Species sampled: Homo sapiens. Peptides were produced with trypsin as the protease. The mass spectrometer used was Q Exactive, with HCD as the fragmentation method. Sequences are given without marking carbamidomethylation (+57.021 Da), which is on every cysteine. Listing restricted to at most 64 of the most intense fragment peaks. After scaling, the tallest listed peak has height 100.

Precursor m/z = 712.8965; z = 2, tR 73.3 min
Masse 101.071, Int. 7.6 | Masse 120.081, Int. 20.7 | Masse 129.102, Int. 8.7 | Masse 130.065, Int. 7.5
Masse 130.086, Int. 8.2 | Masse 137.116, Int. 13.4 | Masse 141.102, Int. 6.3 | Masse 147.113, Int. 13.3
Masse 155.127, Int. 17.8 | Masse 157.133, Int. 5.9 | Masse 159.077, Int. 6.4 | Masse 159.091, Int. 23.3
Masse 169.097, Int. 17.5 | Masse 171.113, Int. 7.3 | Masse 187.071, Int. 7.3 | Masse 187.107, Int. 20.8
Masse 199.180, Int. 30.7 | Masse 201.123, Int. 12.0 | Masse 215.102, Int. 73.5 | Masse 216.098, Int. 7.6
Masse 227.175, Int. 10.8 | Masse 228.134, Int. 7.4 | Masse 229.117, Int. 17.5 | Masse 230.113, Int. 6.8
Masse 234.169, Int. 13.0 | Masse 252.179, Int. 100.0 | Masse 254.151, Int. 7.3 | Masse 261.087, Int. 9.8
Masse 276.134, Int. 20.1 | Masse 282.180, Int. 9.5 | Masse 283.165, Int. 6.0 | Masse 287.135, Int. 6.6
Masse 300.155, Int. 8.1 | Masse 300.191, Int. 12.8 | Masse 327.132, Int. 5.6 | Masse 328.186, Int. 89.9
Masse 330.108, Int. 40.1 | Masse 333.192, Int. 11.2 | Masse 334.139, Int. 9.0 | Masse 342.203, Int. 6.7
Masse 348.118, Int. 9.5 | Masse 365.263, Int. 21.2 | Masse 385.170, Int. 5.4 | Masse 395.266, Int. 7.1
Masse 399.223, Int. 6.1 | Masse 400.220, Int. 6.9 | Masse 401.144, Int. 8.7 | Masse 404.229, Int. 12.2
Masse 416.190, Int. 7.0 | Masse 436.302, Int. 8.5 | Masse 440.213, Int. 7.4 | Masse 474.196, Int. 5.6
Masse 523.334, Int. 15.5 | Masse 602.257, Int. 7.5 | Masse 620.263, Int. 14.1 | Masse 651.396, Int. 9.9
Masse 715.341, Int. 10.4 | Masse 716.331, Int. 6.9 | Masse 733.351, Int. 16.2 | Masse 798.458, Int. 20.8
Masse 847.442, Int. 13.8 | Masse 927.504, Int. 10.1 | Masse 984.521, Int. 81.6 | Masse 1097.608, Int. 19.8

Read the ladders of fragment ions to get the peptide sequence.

Precursor m/z 712.8965, charge 2+, neutral mass 1423.778 Da.

y ladder, read from the C-terminal end, beginning with water plus a proton (19.018):
y1 155.127: +136.109 = K(+8.01)
y2 252.179: +97.052 = P
y3 365.263: +113.084 = L/I
y4 436.302: +71.039 = A
y5 523.334: +87.032 = S
y6 651.396: +128.062 = Q
y7 798.458: +147.062 = F
y8 927.504: +129.046 = E
y9 984.521: +57.017 = G
y10 1097.608: +113.087 = L/I
MH+ - last y ion: 327.18 = a gap, not read here

b series | from N-terminus | start H+ (1.007):
b2 215.102: +214.095 = maybe D + V; order not shown
b3 328.186: +113.084 = L/I

These singly charged ions give only part of the sequence: (214.095 Da)LLGEFQSALPK(+8). I and L are not distinguished.

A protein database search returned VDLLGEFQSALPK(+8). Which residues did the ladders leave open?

214.095 = VD (calculated 214.095)
Peptide mass: 1423.780 Da (calculated).

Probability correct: 99%
Peaks accounted for: 155.127 y1, 252.179 y2, 365.263 y3, 436.302 y4, 523.334 y5, 651.396 y6, 798.458 y7, 927.504 y8, 984.521 y9, 1097.608 y10, 215.102 b2, 328.186 b3, 137.116 y1-H2O, 234.169 y2-H2O, 187.107 a2, 300.191 a3, 159.077 internal SA, 171.113 internal LG, 187.071 internal GE, 199.180 internal LL-CO, 201.123 internal DL-CO, 216.098 internal QS, 227.175 internal LL, 229.117 internal DL, 276.134 internal FQ, 282.180 internal ALP, 287.135 internal QSA, 300.155 internal LGE, 334.139 internal GEF, 342.203 internal DLL, 399.223 internal DLLG, 400.220 internal QSAL, 101.071 Q immonium, 120.081 F immonium